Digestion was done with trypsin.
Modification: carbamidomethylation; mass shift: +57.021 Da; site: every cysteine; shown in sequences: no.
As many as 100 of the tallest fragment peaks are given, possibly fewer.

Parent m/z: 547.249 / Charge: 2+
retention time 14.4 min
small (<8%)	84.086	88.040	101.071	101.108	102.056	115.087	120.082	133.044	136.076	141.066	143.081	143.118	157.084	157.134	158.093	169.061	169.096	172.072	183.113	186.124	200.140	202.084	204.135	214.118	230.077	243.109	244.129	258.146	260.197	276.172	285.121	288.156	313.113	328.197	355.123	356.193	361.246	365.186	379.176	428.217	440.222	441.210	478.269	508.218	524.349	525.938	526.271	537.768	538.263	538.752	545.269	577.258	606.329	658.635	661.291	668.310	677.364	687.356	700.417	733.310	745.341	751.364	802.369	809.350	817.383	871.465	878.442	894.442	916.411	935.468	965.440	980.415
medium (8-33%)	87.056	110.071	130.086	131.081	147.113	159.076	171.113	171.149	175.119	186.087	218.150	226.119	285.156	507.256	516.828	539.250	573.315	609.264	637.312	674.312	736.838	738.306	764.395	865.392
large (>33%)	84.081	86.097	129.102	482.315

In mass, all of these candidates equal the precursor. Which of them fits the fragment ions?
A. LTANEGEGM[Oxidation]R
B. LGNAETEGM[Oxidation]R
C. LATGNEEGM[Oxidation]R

B
The b and y ion matches total 4 for A, 10 for B and 4 for C.

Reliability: 0.99
Fragment matches: y1 +R (175.12); y3 +GM[Oxidation] (379.18); y4 +E (508.22); y5 +T (609.26); y6 +E (738.31); y7 +A (809.35); y9 +GN (980.42); b2 +LG (171.11); b3 +N (285.16); b4 +A (356.19); y1-NH3 (158.09); y5-CH4SO (545.27); y6-CH4SO (674.31); y9-CH4SO (916.41); a2 (143.12); a4 (328.20); imm L/I (86.10); imm N (87.06); imm E (102.06)
Likely interfering peptide: SAGNSAQLM[Oxidation]AK/2 at m/z 547.27, with y1 (147.11); b2 (159.08); y2 (218.15); y3 (365.19); y4 (478.27); y5 (606.33); y6 (677.36); y7 (764.40); y8 (878.44); y9 (935.47)